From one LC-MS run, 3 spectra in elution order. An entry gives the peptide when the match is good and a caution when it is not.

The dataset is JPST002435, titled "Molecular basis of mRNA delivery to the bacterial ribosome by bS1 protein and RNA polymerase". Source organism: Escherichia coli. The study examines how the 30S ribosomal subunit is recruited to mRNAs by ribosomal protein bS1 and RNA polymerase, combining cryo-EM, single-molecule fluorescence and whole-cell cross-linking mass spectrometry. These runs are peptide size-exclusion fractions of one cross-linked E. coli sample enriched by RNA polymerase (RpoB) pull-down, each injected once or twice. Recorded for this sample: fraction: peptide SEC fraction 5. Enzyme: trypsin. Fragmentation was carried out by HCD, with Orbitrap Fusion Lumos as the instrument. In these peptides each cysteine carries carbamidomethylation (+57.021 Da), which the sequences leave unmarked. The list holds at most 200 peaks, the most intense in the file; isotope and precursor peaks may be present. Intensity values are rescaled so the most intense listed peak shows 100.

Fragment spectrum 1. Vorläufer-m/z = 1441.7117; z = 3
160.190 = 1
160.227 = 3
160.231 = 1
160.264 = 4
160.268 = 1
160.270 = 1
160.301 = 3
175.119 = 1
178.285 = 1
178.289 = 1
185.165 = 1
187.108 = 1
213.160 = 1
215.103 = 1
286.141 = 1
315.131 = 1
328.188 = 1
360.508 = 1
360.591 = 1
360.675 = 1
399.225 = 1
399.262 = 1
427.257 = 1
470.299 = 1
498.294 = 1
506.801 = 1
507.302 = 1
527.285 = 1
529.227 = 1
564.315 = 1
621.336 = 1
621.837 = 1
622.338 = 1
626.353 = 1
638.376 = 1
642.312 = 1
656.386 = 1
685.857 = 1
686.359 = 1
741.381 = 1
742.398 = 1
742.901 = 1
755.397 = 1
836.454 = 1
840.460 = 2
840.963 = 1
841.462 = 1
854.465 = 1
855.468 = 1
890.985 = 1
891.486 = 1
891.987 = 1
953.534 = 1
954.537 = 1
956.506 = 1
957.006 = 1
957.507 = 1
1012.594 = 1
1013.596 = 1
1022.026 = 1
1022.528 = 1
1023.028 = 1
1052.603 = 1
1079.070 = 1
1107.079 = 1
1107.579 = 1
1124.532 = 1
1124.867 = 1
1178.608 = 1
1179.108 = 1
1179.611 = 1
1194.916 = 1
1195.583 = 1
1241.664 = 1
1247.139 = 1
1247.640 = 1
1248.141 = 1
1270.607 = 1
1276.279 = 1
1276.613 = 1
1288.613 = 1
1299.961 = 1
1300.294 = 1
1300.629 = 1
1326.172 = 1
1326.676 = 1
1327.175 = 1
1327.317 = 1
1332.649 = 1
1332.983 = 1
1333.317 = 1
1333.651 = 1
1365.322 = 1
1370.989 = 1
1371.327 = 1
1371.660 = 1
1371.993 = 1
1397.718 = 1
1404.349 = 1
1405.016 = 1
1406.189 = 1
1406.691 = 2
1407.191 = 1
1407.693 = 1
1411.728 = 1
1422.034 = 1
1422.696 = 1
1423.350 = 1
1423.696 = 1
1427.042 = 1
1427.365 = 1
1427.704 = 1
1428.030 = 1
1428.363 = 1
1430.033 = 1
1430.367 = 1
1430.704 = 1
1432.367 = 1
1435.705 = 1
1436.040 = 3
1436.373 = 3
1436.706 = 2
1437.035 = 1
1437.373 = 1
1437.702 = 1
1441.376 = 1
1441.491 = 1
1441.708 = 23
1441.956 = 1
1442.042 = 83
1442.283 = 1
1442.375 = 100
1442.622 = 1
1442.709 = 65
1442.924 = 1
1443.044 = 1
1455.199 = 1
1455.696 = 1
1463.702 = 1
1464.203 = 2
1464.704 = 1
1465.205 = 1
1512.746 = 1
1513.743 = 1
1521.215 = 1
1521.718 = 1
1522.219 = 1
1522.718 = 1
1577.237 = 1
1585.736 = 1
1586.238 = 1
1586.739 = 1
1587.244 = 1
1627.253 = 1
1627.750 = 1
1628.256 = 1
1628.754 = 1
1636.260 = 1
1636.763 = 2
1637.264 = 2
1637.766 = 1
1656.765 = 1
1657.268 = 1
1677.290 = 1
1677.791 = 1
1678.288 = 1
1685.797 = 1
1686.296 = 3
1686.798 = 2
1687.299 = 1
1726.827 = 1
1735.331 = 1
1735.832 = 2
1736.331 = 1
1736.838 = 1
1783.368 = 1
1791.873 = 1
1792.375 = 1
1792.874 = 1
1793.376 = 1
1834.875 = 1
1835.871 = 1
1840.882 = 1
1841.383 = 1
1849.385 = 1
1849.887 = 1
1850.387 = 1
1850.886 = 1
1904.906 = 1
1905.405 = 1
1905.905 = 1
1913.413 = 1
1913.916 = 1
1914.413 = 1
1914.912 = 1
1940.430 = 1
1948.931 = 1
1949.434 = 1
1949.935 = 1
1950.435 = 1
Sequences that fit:
- LVDVAQDLVVTEDDCGTHE[+14.0157]GIMMTPVIEGGDVKEPLRDR	0.90
Calculated monoisotopic mass: 4322.0869 Da | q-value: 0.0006 | Source protein: DNA-directed RNA polymerase subunit beta' (rpoC, P0A8T8) | Taxon: Escherichia coli | Stretches of unproven order: L1-V2, G16-T17, G20-I21, P25-V26, V32-E34, P35-D38
Fragment annotation:
m/z 175.119: y(1)
m/z 185.165: a(2)
m/z 187.108: int VD-CO
m/z 213.160: b(2)
m/z 215.103: int VD
m/z 286.141: int DVA
m/z 315.131: int AQD
m/z 328.188: b(3)
m/z 399.225: int VIEG
m/z 399.262: a(4)
m/z 427.257: b(4)
m/z 470.299: a(5)
m/z 498.294: b(5)
m/z 506.801: y(8)++
m/z 507.302: y(8)++ iso1
m/z 564.315: y(9)++
m/z 621.336: y(11)++
m/z 621.837: y(11)++ iso1
m/z 622.338: y(11)++ iso2
m/z 626.353: b(6)
m/z 638.376: y(5)-H2O
m/z 656.386: y(5)
m/z 685.857: y(12)++
m/z 686.359: y(12)++ iso1
m/z 741.381: b(7)
m/z 742.398: y(13)++
m/z 742.901: y(13)++ iso1
m/z 836.454: b(8)-H2O
m/z 840.460: y(15)++
m/z 840.963: y(15)++ iso1
m/z 841.462: y(15)++ iso2
m/z 854.465: b(8)
m/z 855.468: b(8) iso1
m/z 890.985: y(16)++
m/z 891.486: y(16)++ iso1
m/z 891.987: y(16)++ iso2
m/z 953.534: b(9)
m/z 954.537: b(9) iso1
m/z 956.506: y(17)++
m/z 957.006: y(17)++ iso1
m/z 957.507: y(17)++ iso2
m/z 1012.594: y(8)
m/z 1013.596: y(8) iso1
m/z 1022.026: y(18)++
m/z 1022.528: y(18)++ iso1
m/z 1023.028: y(18)++ iso2
m/z 1052.603: b(10)
m/z 1107.079: y(20)++
m/z 1107.579: y(20)++ iso1
m/z 1178.608: y(21)++
m/z 1179.108: y(21)++ iso1
m/z 1179.611: y(21)++ iso2
m/z 1241.664: y(11)
m/z 1247.139: y(22)++
m/z 1247.640: y(22)++ iso1
m/z 1248.141: y(22)++ iso2
m/z 1326.172: y(24)++
m/z 1326.676: y(24)++ iso1
m/z 1327.175: y(24)++ iso2
m/z 1332.649: y(36)+++
m/z 1332.983: y(36)+++ iso1
m/z 1333.317: y(36)+++ iso2
m/z 1333.651: y(36)+++ iso3
m/z 1370.989: y(37)+++
m/z 1371.327: y(37)+++ iso1
m/z 1371.660: y(37)+++ iso2
m/z 1371.993: y(37)+++ iso3
m/z 1397.718: b(13)
m/z 1406.189: y(25)++
m/z 1406.691: y(25)++ iso1
m/z 1407.191: y(25)++ iso2
m/z 1407.693: y(25)++ iso3
m/z 1435.705: parent-H2O+++
m/z 1436.040: parent-NH3+++
m/z 1436.373: parent-NH3+++ iso1
m/z 1436.706: parent-NH3+++ iso2
m/z 1437.035: parent-NH3+++ iso3
m/z 1441.708: parent+++
m/z 1442.042: parent+++ iso1
m/z 1442.375: parent+++ iso2
m/z 1442.709: parent+++ iso3
m/z 1455.199: y(26)-NH3++
m/z 1455.696: y(26)-NH3++ iso1
m/z 1463.702: y(26)++
m/z 1464.203: y(26)++ iso1
m/z 1464.704: y(26)++ iso2
m/z 1465.205: y(26)++ iso3
m/z 1512.746: b(14)
m/z 1513.743: b(14) iso1
m/z 1521.215: y(27)++
m/z 1521.718: y(27)++ iso1
m/z 1522.219: y(27)++ iso2
m/z 1522.718: y(27)++ iso3
m/z 1577.237: y(28)-NH3++
m/z 1585.736: y(28)++
m/z 1586.238: y(28)++ iso1
m/z 1586.739: y(28)++ iso2
m/z 1587.244: y(28)++ iso3
m/z 1627.253: y(29)-H2O++
m/z 1627.750: y(29)-H2O++ iso1
m/z 1628.256: y(29)-H2O++ iso2
m/z 1628.754: y(29)-H2O++ iso3
m/z 1636.260: y(29)++
m/z 1636.763: y(29)++ iso1
m/z 1637.264: y(29)++ iso2
m/z 1637.766: y(29)++ iso3
m/z 1677.290: y(30)-NH3++
m/z 1677.791: y(30)-NH3++ iso1
m/z 1678.288: y(30)-NH3++ iso2
m/z 1685.797: y(30)++
m/z 1686.296: y(30)++ iso1
m/z 1686.798: y(30)++ iso2
m/z 1687.299: y(30)++ iso3
m/z 1726.827: y(31)-NH3++
m/z 1735.331: y(31)++
m/z 1735.832: y(31)++ iso1
m/z 1736.331: y(31)++ iso2
m/z 1736.838: y(31)++ iso3
m/z 1783.368: y(32)-NH3++
m/z 1791.873: y(32)++
m/z 1792.375: y(32)++ iso1
m/z 1792.874: y(32)++ iso2
m/z 1793.376: y(32)++ iso3
m/z 1840.882: y(33)-NH3++
m/z 1841.383: y(33)-NH3++ iso1
m/z 1849.385: y(33)++
m/z 1849.887: y(33)++ iso1
m/z 1850.387: y(33)++ iso2
m/z 1850.886: y(33)++ iso3
m/z 1904.906: y(34)-NH3++
m/z 1905.405: y(34)-NH3++ iso1
m/z 1905.905: y(34)-NH3++ iso2
m/z 1913.413: y(34)++
m/z 1913.916: y(34)++ iso1
m/z 1914.413: y(34)++ iso2
m/z 1914.912: y(34)++ iso3
m/z 1940.430: y(35)-NH3++
m/z 1948.931: y(35)++
m/z 1949.434: y(35)++ iso1
m/z 1949.935: y(35)++ iso2
m/z 1950.435: y(35)++ iso3

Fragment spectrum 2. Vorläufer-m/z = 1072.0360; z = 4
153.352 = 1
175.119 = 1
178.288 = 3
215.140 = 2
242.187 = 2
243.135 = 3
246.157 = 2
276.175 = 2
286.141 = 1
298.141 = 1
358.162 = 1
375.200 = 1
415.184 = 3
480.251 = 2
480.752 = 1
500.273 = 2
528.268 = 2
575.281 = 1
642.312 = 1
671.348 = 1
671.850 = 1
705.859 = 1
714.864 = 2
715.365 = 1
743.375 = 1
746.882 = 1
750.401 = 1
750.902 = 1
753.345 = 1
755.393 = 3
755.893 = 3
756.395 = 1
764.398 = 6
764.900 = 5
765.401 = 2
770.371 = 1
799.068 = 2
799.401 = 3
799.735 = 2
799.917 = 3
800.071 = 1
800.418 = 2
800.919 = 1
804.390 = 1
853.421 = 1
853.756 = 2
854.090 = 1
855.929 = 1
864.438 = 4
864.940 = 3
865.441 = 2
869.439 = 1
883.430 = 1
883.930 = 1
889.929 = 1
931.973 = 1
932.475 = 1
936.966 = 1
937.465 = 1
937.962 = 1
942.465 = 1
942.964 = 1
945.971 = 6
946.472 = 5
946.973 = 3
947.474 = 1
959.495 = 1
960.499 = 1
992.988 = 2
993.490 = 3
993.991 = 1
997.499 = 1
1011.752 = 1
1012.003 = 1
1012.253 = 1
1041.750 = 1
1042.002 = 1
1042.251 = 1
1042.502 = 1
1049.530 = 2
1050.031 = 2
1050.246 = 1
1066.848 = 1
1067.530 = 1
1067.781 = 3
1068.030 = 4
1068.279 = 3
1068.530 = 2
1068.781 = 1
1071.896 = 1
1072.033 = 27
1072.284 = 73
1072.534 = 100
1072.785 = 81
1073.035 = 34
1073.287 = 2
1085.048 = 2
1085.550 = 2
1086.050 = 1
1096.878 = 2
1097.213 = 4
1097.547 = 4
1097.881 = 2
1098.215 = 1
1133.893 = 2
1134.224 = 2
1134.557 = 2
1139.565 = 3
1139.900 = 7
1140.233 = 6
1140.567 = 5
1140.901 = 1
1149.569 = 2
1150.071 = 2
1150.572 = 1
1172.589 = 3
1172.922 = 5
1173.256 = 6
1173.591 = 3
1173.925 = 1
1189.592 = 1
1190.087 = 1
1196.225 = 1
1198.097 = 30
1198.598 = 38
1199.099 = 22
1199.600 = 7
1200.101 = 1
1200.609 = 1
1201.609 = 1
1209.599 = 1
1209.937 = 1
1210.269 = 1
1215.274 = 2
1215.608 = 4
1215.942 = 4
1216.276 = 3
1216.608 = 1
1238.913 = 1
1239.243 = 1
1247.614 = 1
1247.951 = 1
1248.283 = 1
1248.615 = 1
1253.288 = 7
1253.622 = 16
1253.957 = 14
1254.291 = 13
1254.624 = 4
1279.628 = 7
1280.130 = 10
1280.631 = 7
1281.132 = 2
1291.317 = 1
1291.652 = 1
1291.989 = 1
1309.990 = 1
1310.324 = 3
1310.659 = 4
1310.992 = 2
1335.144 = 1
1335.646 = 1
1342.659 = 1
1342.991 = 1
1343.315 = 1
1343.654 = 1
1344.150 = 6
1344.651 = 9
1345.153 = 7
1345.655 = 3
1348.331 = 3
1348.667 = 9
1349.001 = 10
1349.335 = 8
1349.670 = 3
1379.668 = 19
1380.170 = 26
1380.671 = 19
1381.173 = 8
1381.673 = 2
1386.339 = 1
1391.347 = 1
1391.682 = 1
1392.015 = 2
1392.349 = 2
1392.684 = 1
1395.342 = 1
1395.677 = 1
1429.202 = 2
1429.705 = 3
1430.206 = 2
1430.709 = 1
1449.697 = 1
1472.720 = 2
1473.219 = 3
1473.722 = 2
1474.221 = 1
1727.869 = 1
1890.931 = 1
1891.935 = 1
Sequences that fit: no peptide assigned

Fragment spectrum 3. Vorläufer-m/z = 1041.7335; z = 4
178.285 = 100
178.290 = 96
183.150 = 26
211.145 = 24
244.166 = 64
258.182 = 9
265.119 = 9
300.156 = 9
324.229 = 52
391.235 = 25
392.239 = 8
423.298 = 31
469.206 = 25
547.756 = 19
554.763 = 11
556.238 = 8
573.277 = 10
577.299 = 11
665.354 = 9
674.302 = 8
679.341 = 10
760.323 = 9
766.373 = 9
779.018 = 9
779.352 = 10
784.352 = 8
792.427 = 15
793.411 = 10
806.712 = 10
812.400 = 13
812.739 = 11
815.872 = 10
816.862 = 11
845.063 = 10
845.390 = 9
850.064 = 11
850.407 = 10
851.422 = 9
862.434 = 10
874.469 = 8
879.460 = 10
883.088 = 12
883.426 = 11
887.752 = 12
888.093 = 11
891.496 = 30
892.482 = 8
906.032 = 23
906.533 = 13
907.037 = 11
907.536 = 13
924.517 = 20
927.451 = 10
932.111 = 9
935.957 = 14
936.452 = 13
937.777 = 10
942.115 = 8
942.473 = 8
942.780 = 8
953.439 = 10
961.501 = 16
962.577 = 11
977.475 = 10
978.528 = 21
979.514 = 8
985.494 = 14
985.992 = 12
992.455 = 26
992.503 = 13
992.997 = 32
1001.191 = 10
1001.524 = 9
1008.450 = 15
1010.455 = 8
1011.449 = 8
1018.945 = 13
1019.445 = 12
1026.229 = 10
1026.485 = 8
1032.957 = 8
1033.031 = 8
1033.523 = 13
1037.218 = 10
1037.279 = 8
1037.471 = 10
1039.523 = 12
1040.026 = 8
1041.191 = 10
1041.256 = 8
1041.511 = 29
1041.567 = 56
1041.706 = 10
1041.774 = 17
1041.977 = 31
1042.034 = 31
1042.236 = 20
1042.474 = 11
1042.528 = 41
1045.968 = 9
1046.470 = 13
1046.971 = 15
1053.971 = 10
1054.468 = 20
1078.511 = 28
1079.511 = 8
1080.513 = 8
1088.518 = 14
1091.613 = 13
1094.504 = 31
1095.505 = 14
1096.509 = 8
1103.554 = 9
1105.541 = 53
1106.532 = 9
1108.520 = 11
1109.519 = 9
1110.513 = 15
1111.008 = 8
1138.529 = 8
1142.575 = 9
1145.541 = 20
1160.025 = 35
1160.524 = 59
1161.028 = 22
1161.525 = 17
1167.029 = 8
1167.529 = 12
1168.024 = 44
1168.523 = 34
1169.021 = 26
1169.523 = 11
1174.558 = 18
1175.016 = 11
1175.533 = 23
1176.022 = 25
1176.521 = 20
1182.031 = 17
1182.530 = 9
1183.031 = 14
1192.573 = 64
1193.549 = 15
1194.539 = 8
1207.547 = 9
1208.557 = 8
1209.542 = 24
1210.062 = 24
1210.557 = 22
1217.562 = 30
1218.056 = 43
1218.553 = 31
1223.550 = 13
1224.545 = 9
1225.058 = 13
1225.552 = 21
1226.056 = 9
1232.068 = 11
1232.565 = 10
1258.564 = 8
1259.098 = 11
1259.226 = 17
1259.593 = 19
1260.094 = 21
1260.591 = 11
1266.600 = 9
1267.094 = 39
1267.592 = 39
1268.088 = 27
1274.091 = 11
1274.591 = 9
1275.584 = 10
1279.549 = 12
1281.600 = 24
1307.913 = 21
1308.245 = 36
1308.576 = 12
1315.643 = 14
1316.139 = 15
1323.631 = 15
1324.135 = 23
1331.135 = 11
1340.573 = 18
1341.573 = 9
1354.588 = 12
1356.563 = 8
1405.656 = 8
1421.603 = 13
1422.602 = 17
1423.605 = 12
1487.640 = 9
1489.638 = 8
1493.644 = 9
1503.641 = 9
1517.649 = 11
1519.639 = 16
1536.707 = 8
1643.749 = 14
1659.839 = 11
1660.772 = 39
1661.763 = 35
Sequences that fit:
- TYLNGDHVTHQDFMLYDALDVVLYMDPM[+15.9949]CLDAFPK	0.35
Fragment annotation:
m/z 244.166: y(2)
m/z 265.119: b(2)
m/z 391.235: y(3)
m/z 392.239: y(3) iso1
m/z 547.756: y(9)++
m/z 577.299: y(5)
m/z 850.064: b(22)+++
m/z 887.752: b(23)+++
m/z 888.093: b(23)+++ iso1
m/z 942.115: b(24)+++
m/z 1037.218: parent-H2O++++
m/z 1037.471: parent-NH3++++
m/z 1094.504: y(9)
m/z 1095.505: y(9) iso1
m/z 1096.509: y(9) iso2
m/z 1138.529: b(10)
m/z 1167.029: b(20)-NH3++
m/z 1167.529: b(20)-NH3++ iso1
m/z 1175.533: b(20)++
m/z 1209.542: y(10)
m/z 1258.564: b(32)+++
m/z 1266.600: b(11)
m/z 1331.135: b(23)++
m/z 1340.573: y(11)
m/z 1341.573: y(11) iso1
m/z 1503.641: y(12)